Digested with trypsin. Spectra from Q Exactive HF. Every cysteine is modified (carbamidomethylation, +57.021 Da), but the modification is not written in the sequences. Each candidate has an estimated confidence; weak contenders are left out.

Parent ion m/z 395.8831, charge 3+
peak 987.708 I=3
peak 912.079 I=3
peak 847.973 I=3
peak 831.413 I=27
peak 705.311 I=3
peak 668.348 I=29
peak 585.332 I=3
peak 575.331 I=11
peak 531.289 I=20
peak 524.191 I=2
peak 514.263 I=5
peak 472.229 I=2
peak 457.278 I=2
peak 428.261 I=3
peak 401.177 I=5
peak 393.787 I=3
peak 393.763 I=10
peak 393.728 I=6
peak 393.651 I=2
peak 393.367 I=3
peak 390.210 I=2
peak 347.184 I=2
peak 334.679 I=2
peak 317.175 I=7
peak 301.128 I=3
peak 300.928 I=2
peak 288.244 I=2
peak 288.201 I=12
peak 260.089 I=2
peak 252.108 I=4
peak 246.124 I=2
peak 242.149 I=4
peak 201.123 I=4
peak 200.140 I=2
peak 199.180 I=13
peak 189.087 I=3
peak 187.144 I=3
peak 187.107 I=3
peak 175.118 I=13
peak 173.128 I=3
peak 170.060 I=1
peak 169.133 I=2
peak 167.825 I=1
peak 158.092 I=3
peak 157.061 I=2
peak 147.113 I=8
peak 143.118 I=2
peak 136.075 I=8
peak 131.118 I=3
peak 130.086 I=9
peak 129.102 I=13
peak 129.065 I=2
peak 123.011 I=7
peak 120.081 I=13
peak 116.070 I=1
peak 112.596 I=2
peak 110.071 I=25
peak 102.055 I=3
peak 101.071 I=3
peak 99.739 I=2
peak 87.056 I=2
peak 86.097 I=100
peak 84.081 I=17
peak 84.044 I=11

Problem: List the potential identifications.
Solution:
1) LLQYHNELR (very strong)

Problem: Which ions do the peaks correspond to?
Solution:
175.12 y1
288.20 y2
531.29 y4
668.35 y5
334.68 y5^2
831.41 y6
158.09 y1-NH3
514.26 y4-NH3
199.18 a2
390.21 parent-NH3^3
242.15 internal LQ
252.11 internal HN
301.13 internal YH
84.04 immonium E-H2O
86.10 immonium L/I
87.06 immonium N
101.07 immonium Q
102.06 immonium E
110.07 immonium H
136.08 immonium Y

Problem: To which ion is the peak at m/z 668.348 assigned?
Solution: m/z 668.348 is identified as y5, representing the last 5 residues (HNELR), charge 1+.

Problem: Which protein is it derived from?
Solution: Venom allergen-like protein 8 (B1NYH8), residues 35 to 43; the same sequence is also encoded elsewhere (other genes: 1).

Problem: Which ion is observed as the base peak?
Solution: Identity of m/z 86.097: immonium L/I - the immonium ion of leucine or isoleucine.